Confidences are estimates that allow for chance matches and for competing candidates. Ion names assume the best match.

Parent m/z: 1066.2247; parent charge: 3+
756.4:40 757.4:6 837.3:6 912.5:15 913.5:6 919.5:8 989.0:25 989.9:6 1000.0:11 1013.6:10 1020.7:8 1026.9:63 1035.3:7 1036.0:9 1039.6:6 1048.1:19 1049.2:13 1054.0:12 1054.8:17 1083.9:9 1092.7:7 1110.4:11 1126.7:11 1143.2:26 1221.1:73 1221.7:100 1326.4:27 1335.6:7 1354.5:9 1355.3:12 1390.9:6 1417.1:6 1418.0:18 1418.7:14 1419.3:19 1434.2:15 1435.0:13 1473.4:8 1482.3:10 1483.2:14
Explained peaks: y_8 (756.4); y_9 (912.5); y_10 (1013.6); y_11 (1126.7); y_29^2+ (1418.0); b_21^2+ (1036.0); b_22^2+ (1092.7); b_23^2+ (1143.2); b_24^2+ (1221.1); b_26^2+ (1326.4); b_29^2+ (1418.7); b_31^3+ or b_21-H2O^2+ (1026.9); y_8 13C (757.4); y_9 13C (913.5)
Top candidate: NTM(ox)PAGIAGADDEKASGIELIITRPLGGAQLT (high)
PTMs: oxidation on M3; Formula: C136H230N38O48S; Monoisotopic mass: 3195.6445 Da; Intensity explained: 46%; Bonds covered: 7 of 31; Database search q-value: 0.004; Specificity: one end was not made by the enzyme; Order not fixed by the main ion series: N1-M3, P4-I21, P25-L26, G27-A29, Q30-T32

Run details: The study covers Bathymodiolus thermophilus and Bathymodiolus azoricus. Conditions of this sample: material: gill tissue. The sample was digested using trypsin. Fragment tolerance: 0.5 m/z.